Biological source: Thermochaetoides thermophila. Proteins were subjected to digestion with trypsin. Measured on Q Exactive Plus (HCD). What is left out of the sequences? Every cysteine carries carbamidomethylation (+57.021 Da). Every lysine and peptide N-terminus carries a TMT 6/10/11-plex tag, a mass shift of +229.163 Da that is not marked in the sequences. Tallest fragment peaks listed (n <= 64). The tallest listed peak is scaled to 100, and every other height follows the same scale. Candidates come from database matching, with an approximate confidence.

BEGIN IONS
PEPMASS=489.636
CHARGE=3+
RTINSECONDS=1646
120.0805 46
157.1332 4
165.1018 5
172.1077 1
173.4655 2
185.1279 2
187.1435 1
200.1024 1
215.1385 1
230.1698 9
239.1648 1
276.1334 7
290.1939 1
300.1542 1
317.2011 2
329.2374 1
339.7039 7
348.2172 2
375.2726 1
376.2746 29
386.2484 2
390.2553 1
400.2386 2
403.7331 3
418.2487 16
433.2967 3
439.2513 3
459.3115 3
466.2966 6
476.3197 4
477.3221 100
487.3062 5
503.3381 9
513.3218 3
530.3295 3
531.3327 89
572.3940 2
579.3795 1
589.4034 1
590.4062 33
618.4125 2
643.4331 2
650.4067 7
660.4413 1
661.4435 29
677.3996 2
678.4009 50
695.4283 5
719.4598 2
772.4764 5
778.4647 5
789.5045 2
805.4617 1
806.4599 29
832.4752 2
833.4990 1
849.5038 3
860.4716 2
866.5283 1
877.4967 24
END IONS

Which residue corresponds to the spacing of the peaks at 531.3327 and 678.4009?
A residue mass of 147.0684, that of phenylalanine (F), matches the observed gap of 147.0682.

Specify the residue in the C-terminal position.
That is lysine (K).

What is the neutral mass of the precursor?
1465.886 Da, i.e. (m/z − 1.00728) × 3.

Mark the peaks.
376.27 y1 +K
477.32 y2 +T
239.16 y2++
590.41 y3 +I
661.44 y4 +A
789.50 y5 +Q
317.20 b1 +S
418.25 b2 +T
531.33 b3 +L
678.40 b4 +F
806.46 b5 +Q
877.50 b6 +A
459.31 y2-H2O
572.39 y3-H2O
643.43 y4-H2O
772.48 y5-NH3
386.25 y5-H2O++
400.24 b2-H2O
513.32 b3-H2O
860.47 b6-NH3
390.26 a2
503.34 a3
650.41 a4
778.46 a5
849.50 a6
157.13 internal AI-CO
172.11 internal QA-CO
185.13 internal AI
187.14 internal TL-CO
200.10 internal QA
215.14 internal TL
276.13 internal FQ
120.08 Imm-F
230.17 tag ion

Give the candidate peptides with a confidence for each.
- STLFQAITK	99%

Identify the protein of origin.
Obg-like ATPase 1 (CTHT_0053310, G0SDX2, Chaetomium thermophilum), residues 172 to 180.

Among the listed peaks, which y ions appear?
y1, y2, y3, y4 and y5.

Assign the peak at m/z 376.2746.
m/z 376.2746 is labelled y1, which refers to the last residue (K), charge 1+.